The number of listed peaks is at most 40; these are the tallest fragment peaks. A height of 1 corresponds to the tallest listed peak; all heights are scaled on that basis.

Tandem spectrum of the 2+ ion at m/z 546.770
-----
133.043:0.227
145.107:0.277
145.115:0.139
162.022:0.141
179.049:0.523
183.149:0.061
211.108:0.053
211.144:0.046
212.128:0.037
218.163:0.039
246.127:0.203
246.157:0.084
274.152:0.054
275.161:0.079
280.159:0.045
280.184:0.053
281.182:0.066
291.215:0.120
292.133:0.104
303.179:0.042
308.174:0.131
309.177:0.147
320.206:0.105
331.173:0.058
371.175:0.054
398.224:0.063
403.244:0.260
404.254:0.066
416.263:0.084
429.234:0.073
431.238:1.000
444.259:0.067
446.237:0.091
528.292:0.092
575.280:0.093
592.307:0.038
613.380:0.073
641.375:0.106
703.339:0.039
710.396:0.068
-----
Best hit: [iTRAQ4plex]-TGQPLC[Carbamidomethyl]IC[Carbamidomethyl]
Certainty: very strong
Also possible: none close
Modified residues: an iTRAQ 4-plex tag on the N-terminus, carbamidomethylation on C6 and carbamidomethylation on C8
Bonds covered: 7 of 7
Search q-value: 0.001
Labelled peaks: Imm-C(cam) = 133.043; y1 = 179.049; internal-PL-CO = 183.149; internal-PL = 211.144; a1 = 218.163; b1 = 246.157; y2 = 292.133; b2 = 303.179; internal-PLC[Carbamidomethyl] = 371.175; a3 = 403.244; b3 = 431.238; b4 = 528.292; a5 = 613.380; b5 = 641.375

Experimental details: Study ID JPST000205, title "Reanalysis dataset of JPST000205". The sample originates from Homo sapiens. iTRAQ 4-plex labelled peptides from HCT116 clones, SCX fractionation, reversed-phase LC-MS/MS on LTQ Orbitrap Velos with HCD (and CID) fragmentation. Conditions of this sample: strain: HCT116; material: cells; health: colorectal cancer; itraq mix: metastatic clone (116, 117) vs non-metastatic parent clone (114, 115). The peptides result from digestion with trypsin. Tandem mass spectra were obtained on LTQ Orbitrap Velos.